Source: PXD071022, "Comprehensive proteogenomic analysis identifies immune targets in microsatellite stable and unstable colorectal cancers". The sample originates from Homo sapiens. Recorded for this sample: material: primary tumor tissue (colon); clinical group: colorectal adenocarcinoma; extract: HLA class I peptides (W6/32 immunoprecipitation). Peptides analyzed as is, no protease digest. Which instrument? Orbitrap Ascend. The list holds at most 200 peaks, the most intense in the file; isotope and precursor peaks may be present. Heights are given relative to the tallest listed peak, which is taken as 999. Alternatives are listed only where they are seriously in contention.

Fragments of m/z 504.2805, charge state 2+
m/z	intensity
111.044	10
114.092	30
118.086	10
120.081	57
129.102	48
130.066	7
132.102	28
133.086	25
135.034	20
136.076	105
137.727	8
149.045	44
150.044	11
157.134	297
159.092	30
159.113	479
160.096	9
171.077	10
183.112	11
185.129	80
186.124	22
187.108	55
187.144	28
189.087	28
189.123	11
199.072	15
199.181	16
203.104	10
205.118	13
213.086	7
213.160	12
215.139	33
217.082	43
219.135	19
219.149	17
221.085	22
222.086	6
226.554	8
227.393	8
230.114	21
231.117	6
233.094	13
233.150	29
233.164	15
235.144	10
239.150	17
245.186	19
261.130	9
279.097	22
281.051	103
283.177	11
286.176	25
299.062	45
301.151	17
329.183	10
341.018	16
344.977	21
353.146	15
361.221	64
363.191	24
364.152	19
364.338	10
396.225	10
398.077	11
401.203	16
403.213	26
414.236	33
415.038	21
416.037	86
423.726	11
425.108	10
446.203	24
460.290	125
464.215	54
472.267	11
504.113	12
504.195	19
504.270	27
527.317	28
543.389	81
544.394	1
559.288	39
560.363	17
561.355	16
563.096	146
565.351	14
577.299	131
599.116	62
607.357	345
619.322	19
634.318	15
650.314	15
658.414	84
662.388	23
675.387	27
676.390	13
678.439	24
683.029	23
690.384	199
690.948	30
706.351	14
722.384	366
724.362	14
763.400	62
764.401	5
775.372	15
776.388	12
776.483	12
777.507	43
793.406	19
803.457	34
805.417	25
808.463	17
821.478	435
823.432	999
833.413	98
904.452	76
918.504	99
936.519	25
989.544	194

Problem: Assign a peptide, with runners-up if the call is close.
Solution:
#1 ALTDFVRSV	99%

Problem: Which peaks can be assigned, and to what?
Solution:
118.086	y1
120.081	immonium F
157.134	a2
185.129	b2
187.108	y2-H2O
187.144	internal-LT-CO
189.087	internal-TD-CO
199.072	internal-TD-H2O
205.118	y2
215.139	internal-LT
217.082	internal-TD
286.176	b3
361.221	y3
364.152	internal-TDF
401.203	b4
403.213	y7-H2O^2
460.290	y4
607.357	y5
722.384	y6
805.417	y7-H2O
823.432	y7
918.504	y8-H2O
936.519	y8

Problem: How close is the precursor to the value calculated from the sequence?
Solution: With a calculated m/z of 504.2796, the error comes to +1.7 ppm.

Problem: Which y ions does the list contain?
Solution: y1, y2, y3, y4, y5, y6, y7 and y8.

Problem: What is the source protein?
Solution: Protein CutA (CUTA, O60888), residues 132 to 140.

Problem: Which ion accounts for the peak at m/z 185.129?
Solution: That peak, m/z 185.129, is b2: the first 2 residues (AL), charge 1+.